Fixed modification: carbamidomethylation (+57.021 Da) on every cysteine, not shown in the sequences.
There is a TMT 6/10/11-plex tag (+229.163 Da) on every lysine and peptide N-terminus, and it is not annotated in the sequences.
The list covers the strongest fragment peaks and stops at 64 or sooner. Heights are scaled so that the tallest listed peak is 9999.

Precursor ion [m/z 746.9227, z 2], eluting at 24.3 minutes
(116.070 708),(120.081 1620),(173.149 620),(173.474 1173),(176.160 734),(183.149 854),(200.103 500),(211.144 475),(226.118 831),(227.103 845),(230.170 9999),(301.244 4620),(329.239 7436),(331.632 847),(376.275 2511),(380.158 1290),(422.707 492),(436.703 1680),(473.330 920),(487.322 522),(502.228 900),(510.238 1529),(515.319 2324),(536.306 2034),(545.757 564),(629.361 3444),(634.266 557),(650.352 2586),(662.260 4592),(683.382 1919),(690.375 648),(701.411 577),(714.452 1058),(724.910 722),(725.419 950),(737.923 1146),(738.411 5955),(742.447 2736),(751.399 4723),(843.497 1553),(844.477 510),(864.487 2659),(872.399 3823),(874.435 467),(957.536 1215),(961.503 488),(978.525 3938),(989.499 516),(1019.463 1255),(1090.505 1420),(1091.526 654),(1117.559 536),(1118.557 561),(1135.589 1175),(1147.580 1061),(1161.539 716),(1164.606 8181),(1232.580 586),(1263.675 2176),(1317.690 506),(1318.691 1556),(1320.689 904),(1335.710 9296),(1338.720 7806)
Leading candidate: VWNLTNCK 0.99
Mods: only the fixed ones
Mass error: +2.3 ppm
Intensity explained: 55%
Cleavages seen: 7 of 7
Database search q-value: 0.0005
From protein: Small ribosomal subunit protein RACK1 (GBLP, P25387)
Location: 178-185
Neutral mass: 1491.831 Da
Peak annotations:
230.17 cleaved tag
1164.61 y7
329.24 b1
738.41 parent-NH3 2+
751.40 y4
301.24 a1
978.53 y6
629.36 b3
742.45 b4
864.49 y5
650.35 y3
376.28 y1
515.32 b2
536.31 y2
843.50 b5
957.54 b6
737.92 parent-H2O 2+
1147.58 y7-NH3
714.45 a4
725.42 b4-NH3
1118.56 b7 isotope
1117.56 b7
487.32 a2
961.50 y6-NH3

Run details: Sample: Chlamydomonas reinhardtii. The sample: material: extracellular vesicles from culture medium. The enzyme used for digestion was trypsin. Spectra from Orbitrap Fusion, fragmentation method HCD.